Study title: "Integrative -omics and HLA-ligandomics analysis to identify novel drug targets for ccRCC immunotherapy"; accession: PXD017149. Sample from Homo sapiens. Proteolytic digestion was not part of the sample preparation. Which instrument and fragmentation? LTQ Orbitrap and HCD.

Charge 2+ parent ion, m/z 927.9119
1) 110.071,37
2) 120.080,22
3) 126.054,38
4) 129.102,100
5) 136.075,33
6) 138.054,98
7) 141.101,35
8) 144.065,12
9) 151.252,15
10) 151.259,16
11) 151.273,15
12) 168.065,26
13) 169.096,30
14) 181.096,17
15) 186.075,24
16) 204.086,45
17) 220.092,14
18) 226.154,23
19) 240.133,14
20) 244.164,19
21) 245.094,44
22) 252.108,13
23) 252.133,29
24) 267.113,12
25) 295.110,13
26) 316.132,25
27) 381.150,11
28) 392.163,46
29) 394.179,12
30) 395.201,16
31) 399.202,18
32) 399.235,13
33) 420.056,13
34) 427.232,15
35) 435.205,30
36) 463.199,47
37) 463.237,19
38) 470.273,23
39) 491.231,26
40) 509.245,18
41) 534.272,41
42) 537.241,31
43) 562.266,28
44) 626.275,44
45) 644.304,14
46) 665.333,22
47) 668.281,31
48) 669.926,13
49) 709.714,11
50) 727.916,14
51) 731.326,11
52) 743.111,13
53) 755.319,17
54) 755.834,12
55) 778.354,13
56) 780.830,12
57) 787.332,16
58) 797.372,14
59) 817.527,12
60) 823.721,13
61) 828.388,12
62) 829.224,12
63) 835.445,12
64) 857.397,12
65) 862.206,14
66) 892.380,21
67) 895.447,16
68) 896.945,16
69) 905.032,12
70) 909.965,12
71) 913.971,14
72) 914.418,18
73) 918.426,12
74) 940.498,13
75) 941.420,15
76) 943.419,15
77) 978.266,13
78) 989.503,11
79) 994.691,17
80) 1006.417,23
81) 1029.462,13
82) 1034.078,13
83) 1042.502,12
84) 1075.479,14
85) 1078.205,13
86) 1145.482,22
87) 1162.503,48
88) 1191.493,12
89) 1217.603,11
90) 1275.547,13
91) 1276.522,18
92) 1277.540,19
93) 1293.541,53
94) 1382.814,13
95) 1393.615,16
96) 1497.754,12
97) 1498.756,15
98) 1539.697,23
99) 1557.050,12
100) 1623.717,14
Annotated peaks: [(220.09, "y(2)"), (626.28, "y(5)"), (755.32, "y(6)"), (892.38, "y(7)"), (1006.42, "y(8)"), (1162.50, "y(10)"), (1293.54, "y(11)"), (169.10, "b(2)"), (316.13, "b(3)"), (463.20, "b(4)"), (562.27, "b(5)"), (1145.48, "y(10)-NH3"), (1275.55, "y(11)-H2O"), (1276.52, "y(11)-NH3"), (252.13, "b(3)-CH4SO"), (399.20, "b(4)-CH4SO"), (141.10, "a(2)"), (435.21, "a(4)"), (534.27, "a(5)"), (381.15, "internal-NHE"), (392.16, "internal-PM[Oxidation]F"), (394.18, "internal-M[Oxidation]FV"), (395.20, "internal-HEK"), (491.23, "internal-PM[Oxidation]FV"), (509.25, "internal-NHEK"), (110.07, "immonium H"), (120.08, "immonium F"), (136.08, "immonium Y")]
Possible sequences: {"APM[Oxidation]FVMGVNHEKYDNS": "99%"}
Error: +0.9 ppm
Matched intensity: 37%
Backbone bonds with an ion: 10 of 15
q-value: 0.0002
From protein: Glyceraldehyde-3-phosphate dehydrogenase (GAPDH, P04406)
Position in protein: 128-143